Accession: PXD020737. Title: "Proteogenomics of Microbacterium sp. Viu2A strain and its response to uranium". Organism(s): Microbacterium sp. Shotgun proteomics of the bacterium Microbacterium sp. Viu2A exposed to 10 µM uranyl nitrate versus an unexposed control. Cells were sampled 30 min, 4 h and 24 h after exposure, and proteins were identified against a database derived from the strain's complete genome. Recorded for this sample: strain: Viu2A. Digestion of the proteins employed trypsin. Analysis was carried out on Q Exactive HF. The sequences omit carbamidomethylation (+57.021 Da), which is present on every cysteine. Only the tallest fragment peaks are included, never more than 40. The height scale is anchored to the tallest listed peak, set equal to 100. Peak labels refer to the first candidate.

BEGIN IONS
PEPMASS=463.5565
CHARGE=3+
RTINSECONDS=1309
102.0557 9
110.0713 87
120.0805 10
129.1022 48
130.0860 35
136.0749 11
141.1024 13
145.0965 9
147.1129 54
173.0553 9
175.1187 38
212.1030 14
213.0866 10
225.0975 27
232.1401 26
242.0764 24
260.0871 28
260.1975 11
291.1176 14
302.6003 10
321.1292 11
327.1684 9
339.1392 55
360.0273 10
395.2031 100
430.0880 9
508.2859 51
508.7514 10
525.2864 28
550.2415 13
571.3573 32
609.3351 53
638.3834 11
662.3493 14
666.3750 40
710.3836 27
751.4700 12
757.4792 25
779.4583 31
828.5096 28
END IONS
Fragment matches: 175.1187 [y1 +R], 232.1401 [y2 +G], 395.2031 [y3 +Y], 508.2859 [y4 +I], 609.3351 [y5 +T], 710.3836 [y6 +T], 225.0975 [b2 +HS], 339.1392 [b3 +N], 550.2415 [b5 +PN], 321.1292 [b3-H2O], 212.1030 [int. NP], 102.0557 [imm(E)], 110.0713 [imm(H)], 136.0749 [imm(Y)]
Ranked matches:
- HSNPNETTIYGR 99%
PTMs: none | Calculated monoisotopic mass: 1387.6480 Da | Cleavages seen: 9 of 11 | Order not shown by the fragments: H1-S2, P4-N5